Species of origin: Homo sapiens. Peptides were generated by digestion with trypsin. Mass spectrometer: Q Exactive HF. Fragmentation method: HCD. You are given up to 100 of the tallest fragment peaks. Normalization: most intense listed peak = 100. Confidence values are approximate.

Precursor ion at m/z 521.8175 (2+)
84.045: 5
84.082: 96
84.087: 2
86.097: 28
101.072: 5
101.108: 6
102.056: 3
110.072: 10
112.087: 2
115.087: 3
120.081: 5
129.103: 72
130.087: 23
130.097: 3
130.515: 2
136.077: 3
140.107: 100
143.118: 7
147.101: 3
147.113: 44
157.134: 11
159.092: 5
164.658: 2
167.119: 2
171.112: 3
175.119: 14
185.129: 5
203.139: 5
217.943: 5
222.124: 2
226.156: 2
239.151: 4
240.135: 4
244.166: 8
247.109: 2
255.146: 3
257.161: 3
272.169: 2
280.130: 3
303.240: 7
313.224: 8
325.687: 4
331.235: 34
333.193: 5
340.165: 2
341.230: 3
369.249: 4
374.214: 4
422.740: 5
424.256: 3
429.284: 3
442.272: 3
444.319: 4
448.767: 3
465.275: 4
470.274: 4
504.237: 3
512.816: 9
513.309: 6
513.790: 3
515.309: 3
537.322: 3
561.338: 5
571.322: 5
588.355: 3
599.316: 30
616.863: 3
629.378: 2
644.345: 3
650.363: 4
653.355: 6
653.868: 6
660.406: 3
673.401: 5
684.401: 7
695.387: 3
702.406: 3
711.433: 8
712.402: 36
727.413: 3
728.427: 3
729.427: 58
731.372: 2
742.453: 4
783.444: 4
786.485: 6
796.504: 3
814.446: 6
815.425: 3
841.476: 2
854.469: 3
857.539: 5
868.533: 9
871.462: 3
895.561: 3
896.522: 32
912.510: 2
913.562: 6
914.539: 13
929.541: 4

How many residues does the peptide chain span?
Peptide length = 8 residues.

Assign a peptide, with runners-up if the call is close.
* IAREEIK[Propionyl]K	probable, 90%

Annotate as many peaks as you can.
- 147.113: y1
- 331.235: y2
- 444.319: y3
- 702.406: y5
- 929.541: y7
- 465.275: y7++
- 185.129: b2
- 341.230: b3
- 470.274: b4
- 599.316: b5
- 712.402: b6
- 896.522: b7
- 448.767: b7++
- 129.103: y1-H2O
- 130.087: y1-NH3
- 313.224: y2-H2O
- 684.401: y5-H2O
- 841.476: y6-NH3
- 912.510: y7-NH3
- 167.119: b2-H2O
- 157.134: a2
- 571.322: a5
- 868.533: a7
- 512.816: precursor-H2O++
- 513.309: precursor-NH3++
- 84.045: imm. E-H2O
- 84.082: imm. K-NH3
- 86.097: imm. L/I
- 101.108: imm. K
- 102.056: imm. E
- 112.087: imm. R-NH3